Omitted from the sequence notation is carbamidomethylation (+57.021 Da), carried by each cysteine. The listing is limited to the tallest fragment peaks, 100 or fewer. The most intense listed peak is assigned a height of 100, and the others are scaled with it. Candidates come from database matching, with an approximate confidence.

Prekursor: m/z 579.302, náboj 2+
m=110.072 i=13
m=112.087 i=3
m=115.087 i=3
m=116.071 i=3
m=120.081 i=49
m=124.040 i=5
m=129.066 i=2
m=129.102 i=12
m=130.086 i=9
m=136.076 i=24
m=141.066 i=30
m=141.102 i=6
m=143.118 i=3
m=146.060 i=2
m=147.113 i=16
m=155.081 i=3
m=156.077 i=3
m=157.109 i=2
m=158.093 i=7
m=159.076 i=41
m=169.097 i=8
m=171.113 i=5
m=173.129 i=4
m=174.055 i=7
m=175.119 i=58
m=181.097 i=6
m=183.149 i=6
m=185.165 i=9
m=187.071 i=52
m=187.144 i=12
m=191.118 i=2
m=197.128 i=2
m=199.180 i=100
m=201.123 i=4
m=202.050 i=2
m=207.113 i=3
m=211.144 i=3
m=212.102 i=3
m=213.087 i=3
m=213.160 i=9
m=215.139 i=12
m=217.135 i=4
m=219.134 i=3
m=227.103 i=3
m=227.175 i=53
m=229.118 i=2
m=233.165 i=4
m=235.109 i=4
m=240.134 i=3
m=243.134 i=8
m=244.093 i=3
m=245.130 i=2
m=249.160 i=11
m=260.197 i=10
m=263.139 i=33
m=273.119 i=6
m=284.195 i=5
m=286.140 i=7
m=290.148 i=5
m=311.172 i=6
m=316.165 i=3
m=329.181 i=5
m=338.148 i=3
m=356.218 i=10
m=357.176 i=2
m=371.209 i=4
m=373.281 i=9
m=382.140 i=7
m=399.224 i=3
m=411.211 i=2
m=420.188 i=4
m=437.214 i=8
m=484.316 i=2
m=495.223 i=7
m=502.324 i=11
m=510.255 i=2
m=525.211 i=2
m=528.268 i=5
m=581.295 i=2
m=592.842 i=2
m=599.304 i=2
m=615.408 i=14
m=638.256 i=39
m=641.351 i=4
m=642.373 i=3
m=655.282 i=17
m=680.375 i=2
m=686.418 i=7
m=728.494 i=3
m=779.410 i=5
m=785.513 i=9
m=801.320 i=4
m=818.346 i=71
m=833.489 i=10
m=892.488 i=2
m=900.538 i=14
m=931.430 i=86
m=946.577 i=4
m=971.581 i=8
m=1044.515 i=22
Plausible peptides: {"ILIYW(diox)FDR": 0.90}
Modifications: dioxidation on W5
Precursor neutral mass: 1156.589 Da
Order not fixed by the main ion series: none
Identified fragments: R-NH3 immonium (112.087); F immonium (120.081); Y immonium (136.076); y1-H2O (157.109); y1-NH3 (158.093); y1 (175.119); a2 (199.180); b2 (227.175); y2-NH3 (273.119); y2 (290.148); internal-YW(diox) (382.140); y3-NH3 (420.188); y3 (437.214); internal-IYW(diox) (495.223); y4-NH3 (638.256); y4 (655.282); y5-NH3 (801.320); y5 (818.346); y6 (931.430); y7 (1044.515)

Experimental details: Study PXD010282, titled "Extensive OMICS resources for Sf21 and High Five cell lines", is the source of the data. The study's record names Spodoptera frugiperda and Trichoplusia ni. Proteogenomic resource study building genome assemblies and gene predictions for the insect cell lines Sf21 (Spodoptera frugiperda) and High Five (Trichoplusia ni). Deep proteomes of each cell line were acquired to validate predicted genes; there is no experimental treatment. Recorded for this sample: strain: Sf21; material: cells; extract: tryptic peptides, high pH reversed-phase prefractionated; method: MaxQuant Andromeda peak list, HCD FTMS. Enzymatic digestion was performed using trypsin. Multiply charged fragments may be listed at their singly charged m/z, since the data were charge-deconvoluted.